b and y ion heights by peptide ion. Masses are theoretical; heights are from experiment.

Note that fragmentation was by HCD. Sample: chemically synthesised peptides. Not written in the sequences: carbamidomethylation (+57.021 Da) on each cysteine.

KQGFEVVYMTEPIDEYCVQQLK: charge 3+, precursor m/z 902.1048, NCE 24
147.113: 100 y(1)
260.197: 80 y(2)
345.184: 10 b(6)(2+)
388.255: 120 y(3)
469.742: 20 y(7)(2+)
476.250: 70 b(8)(2+)
516.314: 130 y(4)
541.771: 30 b(9)(2+)
590.293: 50 b(5)
592.294: 60 b(10)(2+)
615.382: 80 y(5)
648.319: 50 y(10)(2+)
656.816: 50 b(11)(2+)
689.362: 90 b(6)
696.845: 999 y(11)(2+)
705.342: 60 b(12)(2+)
761.366: 30 y(12)(2+)
775.413: 160 y(6)
788.430: 310 b(7)
811.890: 20 y(13)(2+)
883.919: 20 b(15)(2+)
938.476: 190 y(7)
951.493: 240 b(8)
958.942: 20 y(15)(2+)
965.451: 20 b(16)(2+)
1067.519: 110 y(8)
1082.534: 190 b(9)
1182.546: 310 y(9)
1223.059: 10 b(20)(2+)
1295.630: 130 y(10)
1312.624: 420 b(11)
1392.683: 579 y(11)
1521.725: 40 y(12)
1522.761: 40 b(13)
1622.773: 30 y(13)

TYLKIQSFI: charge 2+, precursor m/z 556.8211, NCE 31
132.102: 669 y(1)
265.118: 999 b(2)
279.170: 420 y(2)
378.202: 160 b(3)
494.261: 100 y(4)
607.345: 110 y(5)
619.381: 230 b(5)
735.440: 360 y(6)
747.440: 230 b(6)
834.472: 719 b(7)
848.524: 809 y(7)
981.540: 120 b(8)